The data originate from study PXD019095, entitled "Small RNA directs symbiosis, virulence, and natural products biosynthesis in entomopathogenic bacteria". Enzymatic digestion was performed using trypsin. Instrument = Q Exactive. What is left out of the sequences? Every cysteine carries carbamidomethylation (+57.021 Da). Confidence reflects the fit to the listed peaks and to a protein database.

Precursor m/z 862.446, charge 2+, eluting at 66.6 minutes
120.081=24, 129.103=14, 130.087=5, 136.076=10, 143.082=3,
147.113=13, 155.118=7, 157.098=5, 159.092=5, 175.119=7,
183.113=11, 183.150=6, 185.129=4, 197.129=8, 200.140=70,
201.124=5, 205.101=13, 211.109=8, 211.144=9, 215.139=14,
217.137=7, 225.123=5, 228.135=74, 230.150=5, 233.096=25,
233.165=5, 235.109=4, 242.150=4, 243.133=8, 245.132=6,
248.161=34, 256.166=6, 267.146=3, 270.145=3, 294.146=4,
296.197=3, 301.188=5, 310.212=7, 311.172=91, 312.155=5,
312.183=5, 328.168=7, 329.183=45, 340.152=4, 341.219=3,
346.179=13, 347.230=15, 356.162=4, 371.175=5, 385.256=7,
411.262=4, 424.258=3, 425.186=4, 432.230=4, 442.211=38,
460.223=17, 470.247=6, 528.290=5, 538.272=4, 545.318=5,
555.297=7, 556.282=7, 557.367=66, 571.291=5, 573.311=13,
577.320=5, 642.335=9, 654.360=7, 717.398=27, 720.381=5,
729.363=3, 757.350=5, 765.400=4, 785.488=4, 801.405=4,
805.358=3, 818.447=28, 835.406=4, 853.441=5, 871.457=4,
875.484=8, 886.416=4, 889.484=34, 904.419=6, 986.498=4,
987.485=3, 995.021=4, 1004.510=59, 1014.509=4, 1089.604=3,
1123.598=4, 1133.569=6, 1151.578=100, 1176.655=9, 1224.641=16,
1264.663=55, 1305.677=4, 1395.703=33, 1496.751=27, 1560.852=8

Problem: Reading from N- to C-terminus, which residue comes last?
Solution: Residue: lysine (K).

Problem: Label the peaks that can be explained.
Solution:
120.081,imm(F)
129.103,y1-H2O
130.087,y1-NH3
147.113,y1
183.113,int. VT-H2O
183.150,int. PL-CO
197.129,int. LT-H2O
200.140,a2
201.124,int. VT
205.101,int. TM-CO
211.109,b2-NH3
211.144,int. PL
215.139,int. LT
217.137,int. ML-CO
228.135,b2
230.150,y2-H2O
233.096,int. TM
245.132,int. ML
248.161,y2
301.188,a3
310.212,int. PLV
311.172,b3-H2O
312.155,b3-NH3
328.168,int. LTM-H2O
329.183,b3
346.179,int. LTM
347.230,y3
371.175,int. CPL
411.262,int. PLVT
432.230,a4
442.211,b4-H2O
460.223,b4
470.247,int. CPLV
545.318,a5
555.297,b5-H2O
556.282,b5-NH3
557.367,y5
573.311,b5
717.398,y6
720.381,b6
818.447,y7
835.406,b7
853.441,prec-H2O++
889.484,y8
986.498,y9-H2O
987.485,y9-NH3
1004.510,y9
1133.569,y10-H2O
1151.578,y10
1264.663,y11
1395.703,y12
1496.751,y13

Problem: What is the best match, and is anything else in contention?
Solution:
- NLTMLFDATCPLVTK - very high

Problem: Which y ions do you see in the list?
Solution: y1, y2, y3, y5, y6, y7, y8, y9, y10, y11, y12 and y13.

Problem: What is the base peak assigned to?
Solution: The ion y10 accounts for m/z 1151.578: the last 10 residues (FDATCPLVTK), charge 1+.

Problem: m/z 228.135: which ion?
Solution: The signal at m/z 228.135 is annotated b2: the first 2 residues (NL), charge 1+.